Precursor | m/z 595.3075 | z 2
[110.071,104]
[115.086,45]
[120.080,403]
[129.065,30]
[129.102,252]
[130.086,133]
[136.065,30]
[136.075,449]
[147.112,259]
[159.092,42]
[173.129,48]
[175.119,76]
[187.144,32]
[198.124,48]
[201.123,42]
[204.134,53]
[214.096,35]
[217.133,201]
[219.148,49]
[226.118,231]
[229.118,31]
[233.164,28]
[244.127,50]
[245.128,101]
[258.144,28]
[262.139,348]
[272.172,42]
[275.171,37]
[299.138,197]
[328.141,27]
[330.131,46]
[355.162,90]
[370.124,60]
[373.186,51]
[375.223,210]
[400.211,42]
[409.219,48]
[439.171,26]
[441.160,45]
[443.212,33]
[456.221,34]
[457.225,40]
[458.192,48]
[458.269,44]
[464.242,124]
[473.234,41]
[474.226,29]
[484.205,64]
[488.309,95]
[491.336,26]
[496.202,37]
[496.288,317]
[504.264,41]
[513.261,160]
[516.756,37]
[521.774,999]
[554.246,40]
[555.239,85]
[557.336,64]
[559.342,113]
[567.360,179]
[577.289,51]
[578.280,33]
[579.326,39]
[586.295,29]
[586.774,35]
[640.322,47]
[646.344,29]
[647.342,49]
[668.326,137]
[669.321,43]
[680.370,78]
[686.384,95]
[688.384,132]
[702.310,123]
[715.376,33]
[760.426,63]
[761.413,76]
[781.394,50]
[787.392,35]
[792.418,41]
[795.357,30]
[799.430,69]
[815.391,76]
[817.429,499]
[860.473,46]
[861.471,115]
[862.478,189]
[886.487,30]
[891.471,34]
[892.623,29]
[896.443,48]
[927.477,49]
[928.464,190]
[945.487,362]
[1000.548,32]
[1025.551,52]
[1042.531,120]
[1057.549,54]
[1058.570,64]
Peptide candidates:
1. FPQEEAIIDK: 99%
Modified residues: none | Elemental formula: C54H84N12O18 | Mass error: -1.9 ppm | Backbone bonds with an ion: 9 of 9 | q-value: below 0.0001 | Neutral mass: 1188.600 Da
Fragment annotation:
y9++	521.774
y7	817.429
immonium F	120.080
y8	945.487
y2	262.139
y1	147.112
y1-H2O	129.102
int(PQ)	226.118
y3	375.223
a2	217.133
b8	928.464
y9-NH3++	513.261
int(PQEEAI)	668.326
y1-NH3	130.086
y6	688.384
y8-H2O++	464.242
b6	702.310
y9	1042.531
y5	559.342
b2	245.128
y4	488.309
int(PQE)	355.162
int(PQEEA)	555.239
b7	815.391
int(PQEE)	484.205
b3	373.186
y2-H2O	244.127
y8-H2O	927.477
y7++	409.219
int(PQ-CO)	198.124
int(EEA)	330.131
int(ID-CO)	201.123
y7-H2O++	400.211
a7	787.392
int(EEAI)	443.212
int(ID)	229.118
precursor-H2O++	586.295

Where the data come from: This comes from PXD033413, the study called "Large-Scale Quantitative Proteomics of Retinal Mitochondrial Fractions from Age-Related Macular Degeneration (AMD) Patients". The sample derives from Homo sapiens. Sample details: material: retinal pigment epithelium, organelle-enriched fraction; clinical group: early AMD (Minnesota Grading System stage 2). Digestion: trypsin. Measured on Orbitrap Fusion Lumos.